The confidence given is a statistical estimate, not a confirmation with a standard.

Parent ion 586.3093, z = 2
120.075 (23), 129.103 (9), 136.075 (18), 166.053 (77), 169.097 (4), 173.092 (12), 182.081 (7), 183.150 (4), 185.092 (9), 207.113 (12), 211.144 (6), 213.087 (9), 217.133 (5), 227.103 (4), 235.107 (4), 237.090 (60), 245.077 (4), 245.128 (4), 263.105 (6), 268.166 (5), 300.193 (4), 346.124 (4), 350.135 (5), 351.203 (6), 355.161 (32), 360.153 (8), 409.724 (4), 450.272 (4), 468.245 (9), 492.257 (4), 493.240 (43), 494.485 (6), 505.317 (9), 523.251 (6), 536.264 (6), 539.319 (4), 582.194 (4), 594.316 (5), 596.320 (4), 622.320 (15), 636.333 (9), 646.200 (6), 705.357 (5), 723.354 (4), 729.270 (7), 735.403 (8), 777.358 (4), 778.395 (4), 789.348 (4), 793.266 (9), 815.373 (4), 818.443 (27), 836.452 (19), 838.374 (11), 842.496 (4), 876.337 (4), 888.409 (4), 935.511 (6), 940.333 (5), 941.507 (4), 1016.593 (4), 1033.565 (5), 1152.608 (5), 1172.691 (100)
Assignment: LPEQPAVTVAM[Oxidation]
Conf.: 99%
Other contenders: nothing close
Mods: oxidation on M11
Monoisotopic mass: 1170.5955 Da
Mass error: +7.3 ppm
Explained intensity: 42%
Bonds covered: 7 of 10
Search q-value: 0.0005
Protein: Protein SON (SON, P18583)
Taxon: Homo sapiens
Observed mass: 1170.604 Da
Peak identities:
166.053 → y1
173.092 → y2-CH4SO
183.150 → a2
211.144 → b2
237.090 → y2
268.166 → internal PAV
300.193 → internal VTV
355.161 → internal PEQ
468.245 → b4
523.251 → internal PEQPA
539.319 → internal PAVTVA
622.320 → internal PEQPAV
636.333 → b6
735.403 → b7
818.443 → b8-H2O
836.452 → b8
935.511 → b9

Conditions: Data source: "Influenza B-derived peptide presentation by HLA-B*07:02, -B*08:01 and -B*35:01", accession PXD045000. The origin of the sample is Homo sapiens. Sample conditions: strain: C1R.B*35:01; material: B-lymphoblastoid cells; genotype: transfected with HLA-B*35:01; treatment: uninfected; extract: HLA class I peptides immunopurified with W6/32 antibody; fraction: pool 7. Enzyme field: none; sample not digested. Recorded on Q Exactive.